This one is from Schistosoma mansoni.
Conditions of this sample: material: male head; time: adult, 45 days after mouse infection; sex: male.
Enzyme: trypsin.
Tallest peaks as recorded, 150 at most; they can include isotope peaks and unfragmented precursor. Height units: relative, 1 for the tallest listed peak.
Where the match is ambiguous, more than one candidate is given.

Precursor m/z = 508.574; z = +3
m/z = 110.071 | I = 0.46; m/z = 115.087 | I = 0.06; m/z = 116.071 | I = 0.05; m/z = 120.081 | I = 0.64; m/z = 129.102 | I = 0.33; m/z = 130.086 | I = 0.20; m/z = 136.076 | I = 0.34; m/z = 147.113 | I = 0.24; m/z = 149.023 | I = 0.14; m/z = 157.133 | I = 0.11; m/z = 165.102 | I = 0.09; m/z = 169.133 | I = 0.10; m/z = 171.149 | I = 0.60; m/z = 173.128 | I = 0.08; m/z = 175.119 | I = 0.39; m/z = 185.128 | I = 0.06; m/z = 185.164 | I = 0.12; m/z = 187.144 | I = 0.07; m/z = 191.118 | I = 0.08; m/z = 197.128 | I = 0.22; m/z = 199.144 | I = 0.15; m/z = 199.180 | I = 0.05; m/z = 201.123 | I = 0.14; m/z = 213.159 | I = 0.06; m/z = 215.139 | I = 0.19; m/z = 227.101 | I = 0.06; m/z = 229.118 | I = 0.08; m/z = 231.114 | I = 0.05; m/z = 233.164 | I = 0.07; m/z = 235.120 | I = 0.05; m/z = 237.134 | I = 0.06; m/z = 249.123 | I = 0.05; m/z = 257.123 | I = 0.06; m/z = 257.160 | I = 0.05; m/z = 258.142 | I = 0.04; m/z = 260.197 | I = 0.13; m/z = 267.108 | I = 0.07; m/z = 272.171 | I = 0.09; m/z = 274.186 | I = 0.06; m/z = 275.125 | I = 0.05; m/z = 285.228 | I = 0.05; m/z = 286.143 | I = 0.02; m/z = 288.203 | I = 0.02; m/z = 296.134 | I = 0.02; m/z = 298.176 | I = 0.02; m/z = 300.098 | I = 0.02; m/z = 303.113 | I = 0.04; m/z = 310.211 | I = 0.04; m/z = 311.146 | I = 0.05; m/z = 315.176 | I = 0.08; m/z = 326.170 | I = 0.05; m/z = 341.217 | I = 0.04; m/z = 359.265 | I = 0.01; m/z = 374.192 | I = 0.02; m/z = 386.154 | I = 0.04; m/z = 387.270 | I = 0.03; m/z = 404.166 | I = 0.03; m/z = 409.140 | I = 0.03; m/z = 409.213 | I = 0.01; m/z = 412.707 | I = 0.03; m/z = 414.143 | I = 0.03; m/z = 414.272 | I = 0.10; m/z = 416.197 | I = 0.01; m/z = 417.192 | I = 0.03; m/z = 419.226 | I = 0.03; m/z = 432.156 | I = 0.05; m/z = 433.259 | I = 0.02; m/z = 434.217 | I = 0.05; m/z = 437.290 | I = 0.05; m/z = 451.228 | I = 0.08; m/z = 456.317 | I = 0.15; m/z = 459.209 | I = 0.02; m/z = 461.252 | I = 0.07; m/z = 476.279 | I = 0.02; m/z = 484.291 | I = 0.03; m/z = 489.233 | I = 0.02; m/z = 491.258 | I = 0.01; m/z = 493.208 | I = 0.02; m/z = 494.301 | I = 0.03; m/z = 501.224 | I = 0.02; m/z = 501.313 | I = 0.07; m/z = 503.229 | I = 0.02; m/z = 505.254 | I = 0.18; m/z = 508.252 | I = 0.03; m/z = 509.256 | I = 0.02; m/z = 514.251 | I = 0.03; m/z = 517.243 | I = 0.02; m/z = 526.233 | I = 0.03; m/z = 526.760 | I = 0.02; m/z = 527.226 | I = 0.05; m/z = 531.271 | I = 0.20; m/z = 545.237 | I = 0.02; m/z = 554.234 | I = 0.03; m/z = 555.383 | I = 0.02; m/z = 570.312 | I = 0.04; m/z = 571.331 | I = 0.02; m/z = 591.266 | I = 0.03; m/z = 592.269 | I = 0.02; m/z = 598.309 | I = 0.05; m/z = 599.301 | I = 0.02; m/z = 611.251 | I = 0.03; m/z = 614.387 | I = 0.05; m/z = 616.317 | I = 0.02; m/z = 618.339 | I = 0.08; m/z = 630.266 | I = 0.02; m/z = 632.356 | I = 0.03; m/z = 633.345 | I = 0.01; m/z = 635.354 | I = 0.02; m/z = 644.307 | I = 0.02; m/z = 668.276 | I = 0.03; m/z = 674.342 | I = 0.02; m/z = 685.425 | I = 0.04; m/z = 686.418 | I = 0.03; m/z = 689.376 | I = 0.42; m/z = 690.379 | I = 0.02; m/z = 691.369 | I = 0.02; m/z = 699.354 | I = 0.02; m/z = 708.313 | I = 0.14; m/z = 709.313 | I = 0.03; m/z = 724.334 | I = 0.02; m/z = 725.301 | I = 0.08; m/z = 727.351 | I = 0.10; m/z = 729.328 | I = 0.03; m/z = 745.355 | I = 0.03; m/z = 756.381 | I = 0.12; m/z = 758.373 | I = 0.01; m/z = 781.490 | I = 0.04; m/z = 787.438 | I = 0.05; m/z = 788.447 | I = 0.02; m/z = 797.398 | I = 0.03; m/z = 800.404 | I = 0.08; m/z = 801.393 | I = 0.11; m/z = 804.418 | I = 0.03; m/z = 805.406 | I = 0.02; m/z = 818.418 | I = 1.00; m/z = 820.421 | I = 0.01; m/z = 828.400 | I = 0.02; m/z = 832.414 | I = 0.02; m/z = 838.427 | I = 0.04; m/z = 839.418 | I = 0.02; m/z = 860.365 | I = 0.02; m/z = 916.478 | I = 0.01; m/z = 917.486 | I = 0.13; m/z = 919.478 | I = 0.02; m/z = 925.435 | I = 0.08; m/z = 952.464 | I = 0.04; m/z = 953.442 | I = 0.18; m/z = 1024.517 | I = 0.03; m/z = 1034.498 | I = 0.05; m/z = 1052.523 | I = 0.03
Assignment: EFTGHNGYIAC[Carbamidomethyl]VR (confident)
Mods: carbamidomethylation on C11
Molecular formula: C66H98N20O20S
Calculated mass: 1522.6987 Da
Share of listed intensity explained: 22%
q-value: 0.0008
Protein match: Putative guanine nucleotide-binding protein beta 1, 4 (G protein beta1, 4) (G4VTR5)
Position in protein: 170-182
Precursor neutral mass: 1522.700 Da
Peak labels:
- y1 +R, 175.119
- y2 +V, 274.186
- y3 +C[Carbamidomethyl], 434.217
- y4 +A, 505.254
- y5 +I, 618.339
- y7 +GY, 838.427
- y8 +N, 952.464
- y2-17, 257.160
- y3-17, 417.192
- b5-18, 554.234
- b6-18, 668.276
- b7-18, 725.301
- b9-18(2+), 501.224
- a2, 249.123
- int. TGH, 296.134
- immonium H, 110.071
- immonium F, 120.081
- immonium Y, 136.076